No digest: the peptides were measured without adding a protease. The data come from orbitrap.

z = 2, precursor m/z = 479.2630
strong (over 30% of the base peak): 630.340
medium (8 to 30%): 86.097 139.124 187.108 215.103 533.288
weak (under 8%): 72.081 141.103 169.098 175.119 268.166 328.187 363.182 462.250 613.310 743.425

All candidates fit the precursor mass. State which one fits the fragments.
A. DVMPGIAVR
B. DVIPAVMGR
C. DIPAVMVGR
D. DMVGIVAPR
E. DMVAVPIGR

Chosen: B (DVIPAVMGR). Counting the matched b and y ions gives 4 for A, 8 for B, 2 for C, 1 for D and 2 for E.

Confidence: very strong, 99%
What each peak is: 72.08 (immonium V); 86.10 (immonium L/I); 141.10 (internal PA-28); 169.10 (internal PA); 175.12 (y1); 187.11 (a2); 215.10 (b2); 268.17 (internal PAV); 328.19 (b3); 363.18 (y3); 462.25 (y4); 533.29 (y5); 613.31 (y6-17); 630.34 (y6); 743.43 (y7)